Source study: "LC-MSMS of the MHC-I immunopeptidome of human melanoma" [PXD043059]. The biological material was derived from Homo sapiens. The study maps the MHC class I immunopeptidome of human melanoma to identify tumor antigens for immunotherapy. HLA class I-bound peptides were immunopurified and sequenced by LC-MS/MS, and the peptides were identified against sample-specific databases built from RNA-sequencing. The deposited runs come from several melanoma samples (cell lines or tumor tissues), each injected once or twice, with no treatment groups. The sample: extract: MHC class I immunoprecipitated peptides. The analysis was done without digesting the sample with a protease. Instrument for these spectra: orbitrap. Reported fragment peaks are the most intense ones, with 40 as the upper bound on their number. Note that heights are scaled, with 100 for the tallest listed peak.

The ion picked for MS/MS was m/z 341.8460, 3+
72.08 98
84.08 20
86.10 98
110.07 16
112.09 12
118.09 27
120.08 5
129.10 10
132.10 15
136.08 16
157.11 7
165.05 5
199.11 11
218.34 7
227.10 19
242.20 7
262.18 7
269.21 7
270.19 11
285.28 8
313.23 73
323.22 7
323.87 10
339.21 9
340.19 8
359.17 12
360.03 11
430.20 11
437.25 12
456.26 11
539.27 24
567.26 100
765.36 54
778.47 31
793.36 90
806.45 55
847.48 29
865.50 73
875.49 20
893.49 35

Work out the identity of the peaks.
72.08 Imm-V, 86.10 Imm-L/I, 110.07 Imm-H, 112.09 Imm-R-NH3, 118.09 y(1), 199.11 internal-PE-CO, 227.10 internal-PE, 340.19 internal-PEL, 359.17 b(3), 430.20 b(4), 539.27 a(5), 567.26 b(5), 765.36 a(7), 793.36 b(7)

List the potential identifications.
RSDAHPELV (0.99)

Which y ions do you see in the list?
y1.